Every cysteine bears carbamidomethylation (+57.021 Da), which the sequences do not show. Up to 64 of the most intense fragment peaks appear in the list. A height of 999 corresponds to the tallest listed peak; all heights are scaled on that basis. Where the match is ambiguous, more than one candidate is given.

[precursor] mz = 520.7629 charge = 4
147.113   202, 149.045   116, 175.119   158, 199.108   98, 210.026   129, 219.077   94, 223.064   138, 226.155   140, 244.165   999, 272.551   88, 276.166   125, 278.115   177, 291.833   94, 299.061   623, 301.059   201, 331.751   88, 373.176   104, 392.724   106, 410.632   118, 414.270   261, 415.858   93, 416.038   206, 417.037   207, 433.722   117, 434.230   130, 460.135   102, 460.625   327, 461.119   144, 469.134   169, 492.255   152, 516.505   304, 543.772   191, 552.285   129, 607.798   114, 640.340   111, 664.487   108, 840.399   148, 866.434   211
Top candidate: KLEEKEEEAQPEVQHEK (confidence 90%)
Molecular formula: C88H142N24O34
Monoisotopic mass: 2079.0120 Da
Precursor error: +5.0 ppm
Intensity explained: 18%
Backbone bonds with an ion: 4 of 16
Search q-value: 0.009
Source protein: U3 small nucleolar RNA-associated protein 9 (UTP9, P38882)
Position in protein: 352-368
Taxon: Saccharomyces cerevisiae
Interpreted peaks: 147.113 y1+ | 640.340 y5+ | 866.434 y7+ | 433.722 y7++ | 543.772 b9++ | 607.798 b10++ | 516.505 prec-NH3++++

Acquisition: The sample material stems from Saccharomyces cerevisiae. Sample conditions: treatment: anti-FLAG pull-down (bait Xrn1-FLAG); extract: SDS-PAGE in-gel tryptic digest. Digestion enzyme: trypsin. The peptide ions were fragmented by HCD; the mass spectrometer was Q Exactive.